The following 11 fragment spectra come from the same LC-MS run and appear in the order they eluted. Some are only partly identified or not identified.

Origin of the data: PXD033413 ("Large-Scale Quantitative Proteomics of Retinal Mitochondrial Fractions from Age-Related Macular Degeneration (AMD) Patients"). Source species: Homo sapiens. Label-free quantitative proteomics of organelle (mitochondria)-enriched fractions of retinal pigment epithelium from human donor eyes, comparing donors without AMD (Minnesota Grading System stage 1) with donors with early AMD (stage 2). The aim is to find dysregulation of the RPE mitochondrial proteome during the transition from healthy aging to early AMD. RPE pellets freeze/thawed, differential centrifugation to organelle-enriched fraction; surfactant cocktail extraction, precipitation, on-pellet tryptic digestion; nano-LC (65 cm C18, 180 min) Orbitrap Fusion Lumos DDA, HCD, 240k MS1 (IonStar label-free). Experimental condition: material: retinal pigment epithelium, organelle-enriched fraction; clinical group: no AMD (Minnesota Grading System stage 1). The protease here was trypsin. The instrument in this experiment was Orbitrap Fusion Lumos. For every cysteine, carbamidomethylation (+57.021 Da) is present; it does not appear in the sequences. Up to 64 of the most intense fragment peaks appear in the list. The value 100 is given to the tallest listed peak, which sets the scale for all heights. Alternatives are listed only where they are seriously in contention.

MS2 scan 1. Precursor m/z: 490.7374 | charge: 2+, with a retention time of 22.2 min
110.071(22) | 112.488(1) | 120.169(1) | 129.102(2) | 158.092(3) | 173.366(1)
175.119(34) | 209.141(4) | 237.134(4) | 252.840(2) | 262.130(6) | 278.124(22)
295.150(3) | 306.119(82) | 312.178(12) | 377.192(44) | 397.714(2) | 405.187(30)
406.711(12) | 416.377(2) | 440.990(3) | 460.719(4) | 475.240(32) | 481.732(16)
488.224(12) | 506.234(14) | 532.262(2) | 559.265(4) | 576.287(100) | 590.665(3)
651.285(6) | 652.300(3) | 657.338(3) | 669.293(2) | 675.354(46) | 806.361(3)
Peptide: [Glu->pyro-Glu]-EGHVTYHR
Posterior probability: 75%
What each peak is: {"110.071": "imm H", "158.092": "y1-NH3", "175.119": "y1", "209.141": "int(HV-CO)", "237.134": "int(HV)", "278.124": "a3", "295.150": "y2-NH3", "306.119": "b3", "312.178": "y2", "377.192": "a4", "405.187": "b4", "406.711": "y6 2+", "475.240": "y3", "481.732": "precursor-H2O 2+", "488.224": "b5-H2O", "506.234": "b5", "559.265": "y4-NH3", "576.287": "y4", "651.285": "b6-H2O", "669.293": "b6", "675.354": "y5", "806.361": "b7"}

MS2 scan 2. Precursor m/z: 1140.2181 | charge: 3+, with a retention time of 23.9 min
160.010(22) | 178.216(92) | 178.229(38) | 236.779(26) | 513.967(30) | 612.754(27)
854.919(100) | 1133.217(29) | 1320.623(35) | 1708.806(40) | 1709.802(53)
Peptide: unidentified

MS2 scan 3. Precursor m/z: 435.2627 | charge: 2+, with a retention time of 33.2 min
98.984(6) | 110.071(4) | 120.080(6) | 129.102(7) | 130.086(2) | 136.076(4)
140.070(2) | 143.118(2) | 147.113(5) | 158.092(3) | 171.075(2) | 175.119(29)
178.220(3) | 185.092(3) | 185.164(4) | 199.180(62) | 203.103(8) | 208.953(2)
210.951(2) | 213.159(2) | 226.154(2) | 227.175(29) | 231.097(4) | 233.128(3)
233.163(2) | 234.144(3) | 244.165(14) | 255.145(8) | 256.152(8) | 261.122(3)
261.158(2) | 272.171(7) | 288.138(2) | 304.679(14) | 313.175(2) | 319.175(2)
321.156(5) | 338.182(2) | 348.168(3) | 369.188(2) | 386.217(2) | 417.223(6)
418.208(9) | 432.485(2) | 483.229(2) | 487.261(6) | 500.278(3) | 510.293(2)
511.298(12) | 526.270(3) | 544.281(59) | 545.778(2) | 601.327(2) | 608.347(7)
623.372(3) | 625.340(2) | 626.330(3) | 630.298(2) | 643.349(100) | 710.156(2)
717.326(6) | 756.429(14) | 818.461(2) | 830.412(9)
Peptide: LLVGTNPR
Posterior probability: 99%
Mass error: -2.5 ppm; Cleavages seen: 7 of 7; Protein match: NADH-ubiquinone oxidoreductase 75 kDa subunit, mitochondrial (NDUFS1, P28331); Taxon: Homo sapiens; Peptide ends: one end was not made by the enzyme
What each peak is: {"158.092": "y1-NH3", "175.119": "y1", "185.164": "int(LV-CO)", "199.180": "a2", "213.159": "int(LV)", "227.175": "b2", "255.145": "y2-NH3", "272.171": "y2", "313.175": "y6-H2O 2+", "369.188": "y3-NH3", "386.217": "y3", "487.261": "y4", "526.270": "y5-H2O", "544.281": "y5", "625.340": "y6-H2O", "626.330": "y6-NH3", "643.349": "y6", "756.429": "y7"}

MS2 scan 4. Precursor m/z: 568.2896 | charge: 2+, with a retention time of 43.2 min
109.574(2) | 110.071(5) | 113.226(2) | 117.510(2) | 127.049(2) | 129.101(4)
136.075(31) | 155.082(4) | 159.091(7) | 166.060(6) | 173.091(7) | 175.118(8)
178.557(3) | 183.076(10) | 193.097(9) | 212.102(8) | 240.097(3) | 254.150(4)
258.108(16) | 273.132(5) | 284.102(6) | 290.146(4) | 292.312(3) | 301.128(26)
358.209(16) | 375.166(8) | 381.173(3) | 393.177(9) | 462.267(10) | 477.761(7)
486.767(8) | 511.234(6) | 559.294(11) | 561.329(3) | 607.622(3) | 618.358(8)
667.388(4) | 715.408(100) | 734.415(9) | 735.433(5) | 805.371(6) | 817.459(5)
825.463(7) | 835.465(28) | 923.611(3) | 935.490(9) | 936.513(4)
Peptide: EAGYPGVLSSR
Posterior probability: 99%
Mass error: -2.0 ppm; Cleavages seen: 7 of 10; Protein match: Retinaldehyde-binding protein 1 (RLBP1, P12271); Taxon: Homo sapiens; Peptide ends: one end was not made by the enzyme
What each peak is: {"136.075": "imm Y", "155.082": "int(PG)", "173.091": "a2", "175.118": "y1", "183.076": "b2-H2O", "240.097": "b3-H2O", "254.150": "int(PGV)", "258.108": "b3", "358.209": "y7 2+", "375.166": "int(GYPG)", "462.267": "y4", "559.294": "precursor-H2O 2+", "561.329": "y5", "618.358": "y6", "715.408": "y7", "935.490": "y9"}

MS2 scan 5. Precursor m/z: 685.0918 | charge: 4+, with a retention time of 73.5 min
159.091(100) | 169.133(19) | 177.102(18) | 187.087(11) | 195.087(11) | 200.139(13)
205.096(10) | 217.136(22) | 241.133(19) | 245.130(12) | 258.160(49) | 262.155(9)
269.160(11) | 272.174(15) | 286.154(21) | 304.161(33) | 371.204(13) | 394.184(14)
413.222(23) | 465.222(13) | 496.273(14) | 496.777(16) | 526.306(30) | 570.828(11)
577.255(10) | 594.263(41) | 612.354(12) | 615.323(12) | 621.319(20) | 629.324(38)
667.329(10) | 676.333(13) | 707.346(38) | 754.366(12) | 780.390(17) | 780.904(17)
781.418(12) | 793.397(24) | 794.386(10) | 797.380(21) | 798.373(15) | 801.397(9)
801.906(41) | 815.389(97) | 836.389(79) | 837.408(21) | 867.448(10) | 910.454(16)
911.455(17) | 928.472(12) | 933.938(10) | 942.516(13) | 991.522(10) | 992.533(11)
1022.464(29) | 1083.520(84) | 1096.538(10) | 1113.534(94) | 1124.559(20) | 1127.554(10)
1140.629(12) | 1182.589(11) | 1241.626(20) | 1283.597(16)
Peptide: GHQAAEIEWLGFR[Deamidated]KPSQADMLHSK
Posterior probability: 98%
Mass error: -2.2 ppm; Cleavages seen: 13 of 23; Protein match: Ermin (ERMN, Q8TAM6); Taxon: Homo sapiens
What each peak is: {"159.091": "imm W", "177.102": "y3-H2O 2+", "195.087": "b2", "205.096": "int(GF)", "217.136": "int(ML-CO)", "245.130": "int(ML)", "371.204": "y3", "394.184": "b4", "465.222": "b5", "594.263": "b6", "615.323": "y5", "621.319": "y11 2+", "707.346": "b7", "793.397": "y14-NH3 2+", "801.397": "y7", "801.906": "y14 2+", "836.389": "b8", "1022.464": "b9", "1113.534": "y10", "1241.626": "y11"}

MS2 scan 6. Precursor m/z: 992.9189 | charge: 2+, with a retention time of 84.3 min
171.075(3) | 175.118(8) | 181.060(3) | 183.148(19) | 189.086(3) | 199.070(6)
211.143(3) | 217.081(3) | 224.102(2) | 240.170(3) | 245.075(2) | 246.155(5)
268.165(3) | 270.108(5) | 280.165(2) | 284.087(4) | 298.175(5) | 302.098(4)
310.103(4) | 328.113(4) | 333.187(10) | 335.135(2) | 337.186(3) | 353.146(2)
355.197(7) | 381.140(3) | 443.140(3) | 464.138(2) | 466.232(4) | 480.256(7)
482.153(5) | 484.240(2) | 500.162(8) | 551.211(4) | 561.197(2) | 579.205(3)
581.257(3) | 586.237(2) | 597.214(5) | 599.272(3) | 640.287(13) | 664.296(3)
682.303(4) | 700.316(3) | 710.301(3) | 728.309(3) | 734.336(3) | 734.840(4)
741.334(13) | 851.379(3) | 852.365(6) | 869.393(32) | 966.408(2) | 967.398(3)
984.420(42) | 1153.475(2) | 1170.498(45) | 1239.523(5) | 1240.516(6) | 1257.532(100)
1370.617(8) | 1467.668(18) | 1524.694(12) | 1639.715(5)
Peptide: no confident match

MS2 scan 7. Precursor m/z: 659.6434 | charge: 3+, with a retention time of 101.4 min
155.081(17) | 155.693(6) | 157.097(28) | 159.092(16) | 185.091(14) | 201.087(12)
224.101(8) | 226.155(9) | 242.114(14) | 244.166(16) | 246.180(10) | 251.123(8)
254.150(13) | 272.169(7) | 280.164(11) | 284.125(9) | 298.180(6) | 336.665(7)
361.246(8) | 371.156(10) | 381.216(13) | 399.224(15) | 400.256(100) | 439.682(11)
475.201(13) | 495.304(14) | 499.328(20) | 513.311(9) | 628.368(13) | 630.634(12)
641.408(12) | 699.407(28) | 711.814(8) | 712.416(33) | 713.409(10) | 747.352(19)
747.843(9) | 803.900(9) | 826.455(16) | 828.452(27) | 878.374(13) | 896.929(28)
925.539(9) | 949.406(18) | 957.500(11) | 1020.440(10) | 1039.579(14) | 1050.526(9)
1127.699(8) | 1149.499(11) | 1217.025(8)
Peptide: SPGELAWDAAEEAEVPGVK with a sodium ion in place of a proton (+21.982 Da); the site is not settled
Posterior probability: 90%
Protein match: Chloride intracellular channel protein 6 (CLIC6, Q96NY7); Taxon: Homo sapiens
What each peak is: {"155.081": "int(PG)", "157.097": "a2", "159.092": "imm W", "185.091": "b2", "201.087": "int(AE)", "224.101": "b3-H2O", "242.114": "b3", "246.180": "y2", "254.150": "int(VPG)", "284.125": "int(PGE)", "371.156": "b4", "400.256": "y4", "499.328": "y5", "628.368": "y6", "630.634": "y18 3+", "699.407": "y7", "747.352": "y14 2+", "803.900": "y15 2+", "828.452": "y8", "878.374": "b8", "896.929": "y17 2+", "949.406": "b9", "957.500": "y9", "1020.440": "b10", "1149.499": "b11"}

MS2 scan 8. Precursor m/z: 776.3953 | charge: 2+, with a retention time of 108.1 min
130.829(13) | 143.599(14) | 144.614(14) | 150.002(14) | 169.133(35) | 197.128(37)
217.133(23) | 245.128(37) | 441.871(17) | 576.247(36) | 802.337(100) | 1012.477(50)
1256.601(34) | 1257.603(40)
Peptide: VPVPFPIPEPDGCK
Posterior probability: 90%
Mass error: -2.7 ppm; Cleavages seen: 5 of 13; Protein match: NPC intracellular cholesterol transporter 2 (NPC2, P61916); Taxon: Homo sapiens; Peptide ends: one end was not made by the enzyme
What each peak is: {"169.133": "a2", "197.128": "b2", "217.133": "int(PF-CO)", "245.128": "int(PF)", "576.247": "y5", "802.337": "y7", "1012.477": "y9", "1256.601": "y11", "1257.603": "y11 M+1"}

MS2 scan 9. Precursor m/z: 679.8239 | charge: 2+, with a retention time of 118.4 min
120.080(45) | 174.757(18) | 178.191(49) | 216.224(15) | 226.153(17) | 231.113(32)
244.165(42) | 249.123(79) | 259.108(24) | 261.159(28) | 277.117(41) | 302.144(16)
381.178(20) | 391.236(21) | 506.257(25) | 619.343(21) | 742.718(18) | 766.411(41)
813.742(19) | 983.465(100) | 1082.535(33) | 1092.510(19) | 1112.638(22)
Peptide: EFVGCFIDFPK
Posterior probability: 99%
Mass error: -3.2 ppm; Cleavages seen: 7 of 10; Protein match: Enoyl-CoA delta isomerase 2 (ECI2, O75521); Taxon: Homo sapiens
What each peak is: {"120.080": "imm F", "226.153": "y2-H2O", "244.165": "y2", "249.123": "a2", "259.108": "b2-H2O", "261.159": "int(FI)", "277.117": "b2", "391.236": "y3", "506.257": "y4", "619.343": "y5", "766.411": "y6", "983.465": "y8", "1082.535": "y9"}

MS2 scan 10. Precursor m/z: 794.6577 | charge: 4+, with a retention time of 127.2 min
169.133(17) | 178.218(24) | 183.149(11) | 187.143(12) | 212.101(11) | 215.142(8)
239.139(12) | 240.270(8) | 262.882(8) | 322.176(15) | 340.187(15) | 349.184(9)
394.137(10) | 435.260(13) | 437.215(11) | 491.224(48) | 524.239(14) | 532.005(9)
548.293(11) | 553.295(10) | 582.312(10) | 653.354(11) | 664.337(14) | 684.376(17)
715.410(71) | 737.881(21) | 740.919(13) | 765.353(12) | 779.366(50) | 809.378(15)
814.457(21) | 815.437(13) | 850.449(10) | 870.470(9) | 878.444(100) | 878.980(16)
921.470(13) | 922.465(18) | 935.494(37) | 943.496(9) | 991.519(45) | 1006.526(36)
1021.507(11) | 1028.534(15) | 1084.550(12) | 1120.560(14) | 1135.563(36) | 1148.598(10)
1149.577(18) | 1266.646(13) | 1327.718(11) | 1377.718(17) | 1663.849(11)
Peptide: MSQLKVSLELSVHSAEEIEGKVQGM[Oxidation]NVSK via the M+2 peak
Posterior probability: 50%
What each peak is: {"653.354": "y12 2+", "779.366": "y7", "809.378": "y15-NH3 2+", "870.470": "b16 2+", "878.444": "y8", "991.519": "b18 2+", "1006.526": "y9", "1084.550": "b20 2+", "1135.563": "y21-NH3 2+", "1148.598": "b21 2+"}

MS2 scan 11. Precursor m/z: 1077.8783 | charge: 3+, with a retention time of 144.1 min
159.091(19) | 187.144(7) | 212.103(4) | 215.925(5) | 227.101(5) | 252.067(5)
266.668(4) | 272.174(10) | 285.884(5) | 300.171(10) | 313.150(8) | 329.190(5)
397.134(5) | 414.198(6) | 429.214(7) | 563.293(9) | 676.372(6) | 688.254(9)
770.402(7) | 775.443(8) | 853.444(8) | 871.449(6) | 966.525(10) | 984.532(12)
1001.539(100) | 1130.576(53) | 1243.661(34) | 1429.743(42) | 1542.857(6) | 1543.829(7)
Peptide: TLPNTTATAILCSDETIWLEPEVLFSGPR
Posterior probability: 90%
Mass error: -1.2 ppm; Cleavages seen: 11 of 28; Protein match: Retinoid isomerohydrolase (RPE65, Q16518); Taxon: Homo sapiens; Peptide ends: one end was not made by the enzyme
What each peak is: {"159.091": "imm W", "187.144": "a2", "212.103": "int(PN)", "227.101": "int(EP)", "272.174": "y2", "300.171": "int(IW)", "313.150": "int(PNT)", "329.190": "y3", "414.198": "int(PNTT)", "429.214": "int(WLE)", "563.293": "y5", "676.372": "y6", "775.443": "y7", "853.444": "b9-H2O", "871.449": "b9", "966.525": "b10-H2O", "984.532": "b10", "1001.539": "y9", "1130.576": "y10", "1243.661": "y11", "1429.743": "y12"}